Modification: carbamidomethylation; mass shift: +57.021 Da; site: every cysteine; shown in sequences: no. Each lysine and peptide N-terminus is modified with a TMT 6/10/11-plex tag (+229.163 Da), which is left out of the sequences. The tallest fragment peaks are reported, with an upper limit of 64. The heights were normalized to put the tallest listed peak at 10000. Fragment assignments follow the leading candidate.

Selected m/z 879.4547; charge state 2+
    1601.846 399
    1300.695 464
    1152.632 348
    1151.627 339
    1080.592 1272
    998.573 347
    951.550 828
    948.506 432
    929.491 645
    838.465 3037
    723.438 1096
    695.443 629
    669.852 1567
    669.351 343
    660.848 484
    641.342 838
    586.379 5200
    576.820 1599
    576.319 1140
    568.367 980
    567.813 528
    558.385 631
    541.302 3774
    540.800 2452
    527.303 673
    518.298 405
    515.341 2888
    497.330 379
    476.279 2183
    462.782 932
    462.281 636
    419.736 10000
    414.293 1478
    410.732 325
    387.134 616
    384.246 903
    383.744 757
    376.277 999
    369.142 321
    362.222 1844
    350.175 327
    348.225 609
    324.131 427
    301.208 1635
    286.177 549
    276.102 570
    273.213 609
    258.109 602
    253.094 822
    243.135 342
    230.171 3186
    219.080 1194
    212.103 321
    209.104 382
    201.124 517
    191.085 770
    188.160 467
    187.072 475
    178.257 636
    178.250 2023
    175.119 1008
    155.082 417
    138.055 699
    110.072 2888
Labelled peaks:
- y3, 350.18
- b1, 301.21
- b2, 414.29
- b3, 515.34
- b4, 586.38
- b5, 723.44
- b6, 838.47
- b7, 951.55
- b7²⁺, 476.28
- b8, 1080.59
- b8²⁺, 540.80
- b9, 1151.63
- b9²⁺, 576.32
- b11²⁺, 669.35
- y3-CH4SO, 286.18
- b3-H2O, 497.33
- b4-H2O, 568.37
- a1, 273.21
- a4, 558.39
- a5, 695.44
- internal-AEG, 258.11
- internal-GAM(ox), 276.10
- internal-AHD, 324.13
- imm(H), 110.07
- intact tag, 230.17
- b9²⁺ M+1, 576.82
- b9 M+1, 1152.63
Best match: AITAHDLEAEGAM(ox)AL
Confidence: near certain, 99%
Modified residues: oxidation on M13; Formula: C72[13C]4H125N18[15N]O26S; Theoretical neutral mass: 1756.8868 Da; Precursor error: +4.6 ppm; Share of listed intensity explained: 49%; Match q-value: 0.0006; Protein match: Formate--tetrahydrofolate ligase 1 (fhs1, Q251P8); Residues: 232-246; Observed mass: 1756.895 Da; Residues the ladder does not order: E10-G11, M13-L15

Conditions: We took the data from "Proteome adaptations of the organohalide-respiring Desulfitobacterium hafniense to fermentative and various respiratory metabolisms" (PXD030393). Species: Desulfitobacterium hafniense DCB-2. The sample: strain: DCB-2; material: cells; extract: OFF-Gel peptide fraction; fraction: 01. Protein cleavage by trypsin. MS/MS on Orbitrap Fusion Lumos, fragmentation by HCD.